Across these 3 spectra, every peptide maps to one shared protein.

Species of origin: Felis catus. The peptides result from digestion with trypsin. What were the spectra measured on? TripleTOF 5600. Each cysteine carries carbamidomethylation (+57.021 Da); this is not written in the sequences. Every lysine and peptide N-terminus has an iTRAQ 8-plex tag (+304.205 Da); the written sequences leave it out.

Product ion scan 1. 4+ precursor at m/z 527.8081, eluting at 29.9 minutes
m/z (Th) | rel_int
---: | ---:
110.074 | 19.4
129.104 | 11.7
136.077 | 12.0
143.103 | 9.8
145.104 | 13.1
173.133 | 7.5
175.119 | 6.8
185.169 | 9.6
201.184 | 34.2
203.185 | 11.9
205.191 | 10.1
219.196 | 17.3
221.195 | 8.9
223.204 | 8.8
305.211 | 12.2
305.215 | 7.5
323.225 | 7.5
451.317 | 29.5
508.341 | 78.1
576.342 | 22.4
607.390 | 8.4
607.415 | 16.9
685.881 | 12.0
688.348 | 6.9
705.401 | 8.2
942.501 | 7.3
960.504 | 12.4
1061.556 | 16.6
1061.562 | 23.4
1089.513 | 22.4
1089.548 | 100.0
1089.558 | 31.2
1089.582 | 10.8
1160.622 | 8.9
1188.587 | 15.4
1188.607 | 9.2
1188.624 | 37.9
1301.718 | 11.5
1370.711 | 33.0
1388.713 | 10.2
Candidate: RDEPTGEVLSLVGK (prob. 99%)
What each peak is:
intact tag	305.215
y1	451.317
y2	508.341
b2	576.342
y3	607.415
b3-NH3	688.348
b6-H2O	942.501
b6	960.504
a7	1061.556
b7	1089.548
a8	1160.622
b8	1188.624
b9	1301.718
b10-H2O	1370.711
b10	1388.713

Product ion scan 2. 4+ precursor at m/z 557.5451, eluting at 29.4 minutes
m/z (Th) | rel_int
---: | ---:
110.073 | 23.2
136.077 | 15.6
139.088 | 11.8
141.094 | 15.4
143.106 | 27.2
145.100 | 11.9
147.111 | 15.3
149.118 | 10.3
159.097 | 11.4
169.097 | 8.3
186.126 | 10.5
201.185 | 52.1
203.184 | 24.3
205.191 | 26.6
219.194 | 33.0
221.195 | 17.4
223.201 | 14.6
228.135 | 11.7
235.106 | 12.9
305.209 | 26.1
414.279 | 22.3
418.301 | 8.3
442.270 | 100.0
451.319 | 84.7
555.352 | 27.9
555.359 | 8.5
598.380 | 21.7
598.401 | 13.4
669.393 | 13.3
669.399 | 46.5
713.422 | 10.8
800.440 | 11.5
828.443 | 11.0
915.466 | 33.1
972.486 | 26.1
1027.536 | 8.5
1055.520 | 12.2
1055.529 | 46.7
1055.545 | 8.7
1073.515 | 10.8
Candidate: HINMDGTINVDDFK (prob. 99%)
What each peak is:
immonium H	110.073
internal IN	228.135
a1	414.279
b1	442.270
y1	451.319
b2	555.352
y2	598.380
b3	669.399
y3	713.422
b4	800.440
y4	828.443
b5	915.466
b6	972.486
b7-H2O	1055.520

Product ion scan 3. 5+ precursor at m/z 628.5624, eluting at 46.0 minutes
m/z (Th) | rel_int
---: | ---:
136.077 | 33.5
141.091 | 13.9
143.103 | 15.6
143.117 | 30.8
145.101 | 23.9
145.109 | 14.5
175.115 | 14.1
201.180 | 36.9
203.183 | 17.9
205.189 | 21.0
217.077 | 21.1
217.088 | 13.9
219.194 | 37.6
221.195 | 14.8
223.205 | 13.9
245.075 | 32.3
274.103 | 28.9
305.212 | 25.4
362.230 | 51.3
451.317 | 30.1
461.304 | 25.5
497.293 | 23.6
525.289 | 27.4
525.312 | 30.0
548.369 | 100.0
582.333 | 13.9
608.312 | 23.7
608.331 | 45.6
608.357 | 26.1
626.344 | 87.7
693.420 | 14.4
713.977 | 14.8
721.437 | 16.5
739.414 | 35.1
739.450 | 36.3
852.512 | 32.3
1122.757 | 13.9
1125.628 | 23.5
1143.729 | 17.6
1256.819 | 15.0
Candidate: GYTLLSEGIDEMVGIIYKPK (prob. 99%)
What each peak is:
immonium Y	136.077
internal DE	245.075
internal SEG	274.103
intact tag	305.212
b1	362.230
y1	451.317
a2	497.293
b2	525.289
y2	548.369
b3-H2O	608.331
b3	626.344
internal YKP	693.420
b5	852.512
y4	1143.729
y5	1256.819

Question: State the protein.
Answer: U5 small nuclear ribonucleoprotein 200 kDa helicase (SNRNP200, A0ABI7YFE0).